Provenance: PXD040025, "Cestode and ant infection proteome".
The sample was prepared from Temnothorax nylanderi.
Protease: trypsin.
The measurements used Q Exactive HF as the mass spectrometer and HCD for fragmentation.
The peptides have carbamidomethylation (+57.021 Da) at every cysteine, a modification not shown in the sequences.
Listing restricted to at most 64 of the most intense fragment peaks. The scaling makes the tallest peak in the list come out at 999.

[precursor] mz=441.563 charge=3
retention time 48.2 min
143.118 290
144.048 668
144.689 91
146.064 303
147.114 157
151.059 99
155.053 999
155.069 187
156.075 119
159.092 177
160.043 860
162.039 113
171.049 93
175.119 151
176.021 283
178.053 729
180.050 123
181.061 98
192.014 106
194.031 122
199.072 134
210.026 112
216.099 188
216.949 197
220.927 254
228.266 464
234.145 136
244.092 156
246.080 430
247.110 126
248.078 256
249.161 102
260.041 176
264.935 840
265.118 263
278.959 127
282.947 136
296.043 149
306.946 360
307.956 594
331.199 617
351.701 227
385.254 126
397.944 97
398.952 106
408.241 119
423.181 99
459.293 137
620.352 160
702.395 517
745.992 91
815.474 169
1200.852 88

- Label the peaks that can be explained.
  y1 +K at 147.114; y2 +S at 234.145; y3 +P at 331.199; y4 +K at 459.293; y6 +GW at 702.395; y6²⁺ at 351.701; y7 +I at 815.474; y7²⁺ at 408.241; b2 +TN at 216.099; b2-NH3 at 199.072; Imm-W at 159.092

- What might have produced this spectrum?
  TNEYIGWKPSK
ID confidence: 0.99